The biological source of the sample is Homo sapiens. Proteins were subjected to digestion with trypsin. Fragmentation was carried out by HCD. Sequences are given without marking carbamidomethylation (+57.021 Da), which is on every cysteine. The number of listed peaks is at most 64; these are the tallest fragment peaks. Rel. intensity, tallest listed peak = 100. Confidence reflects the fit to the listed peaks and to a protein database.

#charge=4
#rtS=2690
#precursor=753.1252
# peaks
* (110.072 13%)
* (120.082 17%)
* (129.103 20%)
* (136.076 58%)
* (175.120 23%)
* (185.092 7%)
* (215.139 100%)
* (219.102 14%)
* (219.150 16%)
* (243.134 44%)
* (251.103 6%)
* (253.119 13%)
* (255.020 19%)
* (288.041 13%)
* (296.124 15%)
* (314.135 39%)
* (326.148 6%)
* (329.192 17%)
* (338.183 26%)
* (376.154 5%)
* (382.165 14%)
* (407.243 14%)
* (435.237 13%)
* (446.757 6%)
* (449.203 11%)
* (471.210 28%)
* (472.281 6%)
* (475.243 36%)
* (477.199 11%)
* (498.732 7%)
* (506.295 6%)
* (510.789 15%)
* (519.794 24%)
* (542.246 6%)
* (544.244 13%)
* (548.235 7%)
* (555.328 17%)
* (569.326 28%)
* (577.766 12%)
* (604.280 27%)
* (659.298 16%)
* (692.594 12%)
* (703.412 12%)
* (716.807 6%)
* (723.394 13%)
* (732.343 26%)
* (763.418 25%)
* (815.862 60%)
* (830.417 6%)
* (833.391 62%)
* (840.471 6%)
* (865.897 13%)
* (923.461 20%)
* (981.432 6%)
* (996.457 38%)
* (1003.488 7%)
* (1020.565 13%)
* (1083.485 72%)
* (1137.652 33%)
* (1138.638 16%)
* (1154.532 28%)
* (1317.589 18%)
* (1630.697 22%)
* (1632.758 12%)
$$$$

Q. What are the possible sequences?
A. IEPSLHSLQKFVPTDYASYTQEHYR
Reliability: 0.99

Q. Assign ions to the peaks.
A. imm H = 110.07 | imm F = 120.08 | imm Y = 136.08 | y1 = 175.12 | int. PS = 185.09 | a2 = 215.14 | b2 = 243.13 | int. SY = 251.10 | int. EPS-H2O = 296.12 | int. EPS = 314.14 | y2 = 338.18 | int. PSLH = 435.24 | y3 = 475.24 | int. PTDY = 477.20 | y7++ = 498.73 | y8++ = 542.25 | y13+++ = 544.24 | int. PTDYA = 548.24 | y9++ = 577.77 | y4 = 604.28 | y10++ = 659.30 | y23++++ = 692.59 | y11++ = 716.81 | y5 = 732.34 | y13++ = 815.86 | y6 = 833.39 | y7 = 996.46 | y8 = 1083.49 | y9 = 1154.53 | y10 = 1317.59